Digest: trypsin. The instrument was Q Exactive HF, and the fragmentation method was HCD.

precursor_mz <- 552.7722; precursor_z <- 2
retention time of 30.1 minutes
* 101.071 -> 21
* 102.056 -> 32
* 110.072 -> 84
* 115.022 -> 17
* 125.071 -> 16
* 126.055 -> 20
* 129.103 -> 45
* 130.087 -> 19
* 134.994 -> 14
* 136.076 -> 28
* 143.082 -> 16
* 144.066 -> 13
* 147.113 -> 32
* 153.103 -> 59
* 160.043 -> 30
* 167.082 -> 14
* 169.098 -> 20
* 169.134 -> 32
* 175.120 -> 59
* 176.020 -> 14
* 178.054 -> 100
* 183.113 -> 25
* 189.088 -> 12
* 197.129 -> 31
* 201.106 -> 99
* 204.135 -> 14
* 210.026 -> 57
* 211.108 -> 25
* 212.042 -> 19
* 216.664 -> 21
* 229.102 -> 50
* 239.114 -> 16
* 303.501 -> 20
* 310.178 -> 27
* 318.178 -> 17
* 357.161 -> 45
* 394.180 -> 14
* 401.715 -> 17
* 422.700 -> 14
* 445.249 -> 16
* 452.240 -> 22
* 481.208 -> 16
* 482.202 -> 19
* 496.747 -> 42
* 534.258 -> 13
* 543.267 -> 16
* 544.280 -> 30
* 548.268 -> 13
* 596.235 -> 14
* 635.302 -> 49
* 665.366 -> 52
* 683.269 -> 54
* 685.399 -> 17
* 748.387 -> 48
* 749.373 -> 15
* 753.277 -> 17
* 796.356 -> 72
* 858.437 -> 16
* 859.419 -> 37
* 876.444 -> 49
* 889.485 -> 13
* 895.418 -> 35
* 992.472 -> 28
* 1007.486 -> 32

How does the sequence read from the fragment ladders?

The precursor sits at m/z 552.7722 with charge 2+, so the neutral mass is 1103.530 Da.

y ladder, read from the C-terminal end, beginning with water plus a proton (19.018):
y1 147.113: +128.095 = K
y2 204.135: +57.022 = G
y3 318.178: +114.043 = N
y5 548.268: +230.090 = a gap, perhaps E + T, or M + V
y6 635.302: +87.034 = S
y7 748.387: +113.085 = L/I
y8 876.444: +128.057 = Q
y9 1007.486: +131.042 = M
Gap between the last y ion and the whole peptide (MH+): 97.05 = P

Stepping through the b ions from the N-terminus, beginning from a proton (1.007):
b2 229.102: +228.095 = a gap, perhaps D + L/I, or E + V, or M + P, or N + N
b3 357.161: +128.059 = Q

The steps fix PMQLS(230.090 Da)NGK, where a mass stands for residues that they leave open. Read L as L or I.

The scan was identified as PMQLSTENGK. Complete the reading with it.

The gap of 230.090 is TE, calculated 230.090.
The whole peptide comes to 1103.528 Da, against 1103.530 measured.

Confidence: secure, 99%
Ion assignments: 101.071 = imm Q, 102.056 = imm E, 129.103 = y1-H2O+, 130.087 = y1-NH3+, 147.113 = y1+, 201.106 = a2+, 204.135 = y2+, 229.102 = b2+, 318.178 = y3+, 357.161 = b3+, 548.268 = y5+, 635.302 = y6+, 748.387 = y7+, 858.437 = y8-H2O+, 859.419 = y8-NH3+, 876.444 = y8+, 1007.486 = y9+